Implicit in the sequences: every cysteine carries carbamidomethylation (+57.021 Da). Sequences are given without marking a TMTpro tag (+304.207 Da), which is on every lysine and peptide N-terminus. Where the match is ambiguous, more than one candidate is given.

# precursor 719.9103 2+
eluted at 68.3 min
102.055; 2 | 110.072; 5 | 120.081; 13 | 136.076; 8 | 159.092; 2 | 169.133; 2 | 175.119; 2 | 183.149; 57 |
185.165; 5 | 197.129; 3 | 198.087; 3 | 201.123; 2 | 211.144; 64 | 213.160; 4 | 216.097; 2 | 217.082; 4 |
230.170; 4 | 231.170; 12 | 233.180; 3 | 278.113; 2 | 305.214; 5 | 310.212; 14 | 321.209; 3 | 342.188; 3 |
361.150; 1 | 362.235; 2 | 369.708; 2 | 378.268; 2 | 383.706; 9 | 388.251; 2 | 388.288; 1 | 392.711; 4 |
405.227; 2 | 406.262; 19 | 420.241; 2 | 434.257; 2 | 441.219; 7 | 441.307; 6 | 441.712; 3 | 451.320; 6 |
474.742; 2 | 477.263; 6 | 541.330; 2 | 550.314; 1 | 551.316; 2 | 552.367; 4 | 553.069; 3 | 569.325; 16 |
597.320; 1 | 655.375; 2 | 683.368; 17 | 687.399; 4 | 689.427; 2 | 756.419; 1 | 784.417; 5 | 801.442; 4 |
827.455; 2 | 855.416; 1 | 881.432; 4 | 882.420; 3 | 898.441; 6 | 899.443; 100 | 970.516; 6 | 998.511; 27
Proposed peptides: {"TYNTDVPLVL": 0.99}
Molecular formula: C60[13C]7H108N12[15N]2O20
Calculated mass: 1437.8040 Da
Precursor error: +1.4 ppm
Share of listed intensity explained: 76%
Precursor neutral mass: 1437.806 Da
Stretches of unproven order: P7-L8, V9-L10
Peak identities:
  136.076 Y immonium
  169.133 internal VP-CO
  183.149 internal PL-CO
  197.129 internal VP
  198.087 internal NT-H2O
  211.144 internal PL
  213.160 y2-H2O
  216.097 internal NT
  217.082 internal TD
  231.170 y2
  278.113 internal YN
  305.214 whole tag
  310.212 internal VPL
  378.268 a1
  406.262 b1
  441.307 y4
  541.330 a2
  551.316 b2-H2O
  569.325 b2
  655.375 a3
  683.368 b3
  756.419 a4
  784.417 b4
  881.432 b5-H2O
  882.420 b5-NH3
  899.443 b5
  970.516 a6
  998.511 b6

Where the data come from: Sample source (organism): Homo sapiens. Conditions of this sample: strain: HEK293; material: cells; fraction: 8. The peptides come from proteins digested with trypsin. Instrument: Q Exactive; fragmentation: HCD.